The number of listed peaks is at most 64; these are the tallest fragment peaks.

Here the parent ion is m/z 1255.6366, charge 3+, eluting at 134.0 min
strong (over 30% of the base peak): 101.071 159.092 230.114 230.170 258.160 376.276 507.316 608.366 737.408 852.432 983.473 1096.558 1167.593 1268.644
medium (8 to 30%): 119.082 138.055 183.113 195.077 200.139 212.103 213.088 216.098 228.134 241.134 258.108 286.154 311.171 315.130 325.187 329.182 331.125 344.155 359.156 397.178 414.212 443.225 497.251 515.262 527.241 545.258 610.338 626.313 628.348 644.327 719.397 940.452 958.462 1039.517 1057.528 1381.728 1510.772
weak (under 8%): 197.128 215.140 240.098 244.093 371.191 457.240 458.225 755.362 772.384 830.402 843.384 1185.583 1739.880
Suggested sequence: WVQTLSDQVQEGVLNTQVTQELTALMDETMK[TMT6plex]
Confidence: 99%
PTMs: a TMT 6/10/11-plex tag on K31
Monoisotopic mass: 3763.8851 Da
Mass error: +0.8 ppm
Intensity explained: 91%
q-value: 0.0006
Residues whose order the peaks leave open: W1-V2, S6-D7, E11-V18, T19-Q20
Assigned peaks: Q immonium at 101.071, W immonium at 159.092, internal-TL-18 at 197.128, internal-VQ-28 at 200.139, internal-QT-18 at 212.103, internal-TL at 215.140, internal-NT at 216.098, internal-VQ at 228.134, internal-QT at 230.114, tag ion at 230.170, internal-QE-18 at 240.098, internal-DQ at 244.093, internal-QE at 258.108, a2 at 258.160, b2 at 286.154, internal-VQT-18 at 311.171, internal-QEG at 315.130, internal-VQT at 329.182, internal-SDQ at 331.125, internal-NTQ at 344.155, internal-TQE at 359.156, internal-QEL at 371.191, y1 at 376.276, b3 at 414.212, internal-NTQV at 443.225, internal-LNTQ at 457.240, internal-VTQE at 458.225, b4-18 at 497.251, y2 at 507.316, b4 at 515.262, y3 at 608.366, b5-18 at 610.338, y9-17^2 at 626.313, b5 at 628.348, y4-18 at 719.397, y4 at 737.408, b7 at 830.402, y5 at 852.432, b8-18 at 940.452, b8 at 958.462, y6 at 983.473, b9-18 at 1039.517, b9 at 1057.528, y7 at 1096.558, y8 at 1167.593, b10 at 1185.583, y9 at 1268.644, y10 at 1381.728, y11 at 1510.772, y13 at 1739.880

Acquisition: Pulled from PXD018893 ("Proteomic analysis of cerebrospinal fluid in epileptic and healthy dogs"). The sample material stems from Canis lupus familiaris. Recorded for this sample: material: cerebrospinal fluid. The digesting enzyme was trypsin. Tandem mass spectra were obtained on Q Exactive Plus.